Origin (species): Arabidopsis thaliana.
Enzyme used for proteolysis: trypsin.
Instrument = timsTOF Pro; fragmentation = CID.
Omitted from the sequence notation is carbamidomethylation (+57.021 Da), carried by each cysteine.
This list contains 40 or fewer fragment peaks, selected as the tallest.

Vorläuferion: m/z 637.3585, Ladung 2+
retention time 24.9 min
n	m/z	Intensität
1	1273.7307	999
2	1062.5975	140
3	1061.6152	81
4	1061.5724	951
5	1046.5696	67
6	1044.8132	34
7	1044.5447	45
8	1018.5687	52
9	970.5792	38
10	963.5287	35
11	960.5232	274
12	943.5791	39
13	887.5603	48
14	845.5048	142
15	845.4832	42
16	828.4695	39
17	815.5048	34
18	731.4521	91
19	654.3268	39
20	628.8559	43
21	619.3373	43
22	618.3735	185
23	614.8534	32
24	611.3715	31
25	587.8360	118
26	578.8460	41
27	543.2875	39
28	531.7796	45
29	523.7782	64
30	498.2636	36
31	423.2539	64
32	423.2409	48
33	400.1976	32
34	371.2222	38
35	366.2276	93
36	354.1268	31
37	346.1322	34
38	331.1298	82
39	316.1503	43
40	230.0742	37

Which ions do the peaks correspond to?
precursor (1273.7307); y9 (1061.5724); y8 (960.5232); y5 (618.3735); y10²⁺ (587.8360); y6²⁺ (366.2276); y6 (731.4521); TDN internal (331.1298); y7²⁺ (423.2409); y9-NH3 (1044.5447); precursor-NH3²⁺ (628.8559); y7 (845.4832); b5 (543.2875); y7-NH3 (828.4695); b9 (970.5792)

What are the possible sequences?
VITDNLSKVER
Match confidence: very strong
Lower-ranked matches: none close

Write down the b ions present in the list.
b5 and b9.

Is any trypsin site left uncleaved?
1, namely after K8.

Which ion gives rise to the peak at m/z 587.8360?
m/z 587.8360 is assigned as y10²⁺, that is, the last 10 residues (ITDNLSKVER), charge 2+.

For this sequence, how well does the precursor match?
The mass error is -1.0 ppm, as the calculated m/z is 637.3592.